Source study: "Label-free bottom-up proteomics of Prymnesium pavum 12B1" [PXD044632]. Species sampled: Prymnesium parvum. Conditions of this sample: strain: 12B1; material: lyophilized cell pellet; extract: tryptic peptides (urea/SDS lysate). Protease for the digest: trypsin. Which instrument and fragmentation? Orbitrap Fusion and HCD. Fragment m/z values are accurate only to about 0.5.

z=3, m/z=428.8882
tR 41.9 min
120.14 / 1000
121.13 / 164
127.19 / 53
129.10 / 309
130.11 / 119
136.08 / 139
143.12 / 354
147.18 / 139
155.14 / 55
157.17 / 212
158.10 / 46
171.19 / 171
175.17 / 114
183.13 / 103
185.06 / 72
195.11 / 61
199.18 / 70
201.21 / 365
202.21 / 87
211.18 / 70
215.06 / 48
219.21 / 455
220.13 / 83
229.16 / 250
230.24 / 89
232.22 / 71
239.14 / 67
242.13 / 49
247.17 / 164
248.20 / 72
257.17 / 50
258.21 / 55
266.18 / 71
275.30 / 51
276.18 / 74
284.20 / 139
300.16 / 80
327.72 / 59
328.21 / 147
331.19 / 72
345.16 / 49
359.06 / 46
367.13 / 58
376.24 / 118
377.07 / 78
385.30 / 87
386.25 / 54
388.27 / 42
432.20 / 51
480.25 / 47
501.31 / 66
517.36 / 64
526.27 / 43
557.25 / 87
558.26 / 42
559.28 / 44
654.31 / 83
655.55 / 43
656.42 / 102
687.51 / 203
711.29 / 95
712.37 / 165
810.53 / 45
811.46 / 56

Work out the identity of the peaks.
147.18 y1 +K, 284.20 y2 +H, 385.30 y3 +T, 557.25 y5 +GD, 654.31 y6 +P, 327.72 y6^2, 711.29 y7 +G, 810.53 y8 +V, 247.17 b2 +FV, 376.24 b3 +E, 501.31 b10^2, 129.10 y1-18, 266.18 y2-18, 229.16 b2-18, 219.21 a2, 120.14 immonium F, 558.26 y5 isotope

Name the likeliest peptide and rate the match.
FVEVVGPGDTHK
Confidence in the match: 99%
Next best: none

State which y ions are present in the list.
y1, y2, y3, y5, y6, y7 and y8.

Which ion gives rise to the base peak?
Ion immonium F is the peak at m/z 120.14: the immonium ion of phenylalanine.

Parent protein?
Uncharacterized protein (AB1Y20_009519, A0AB34K4G8), residues 1190 to 1201.

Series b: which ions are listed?
b2, b3 and b10.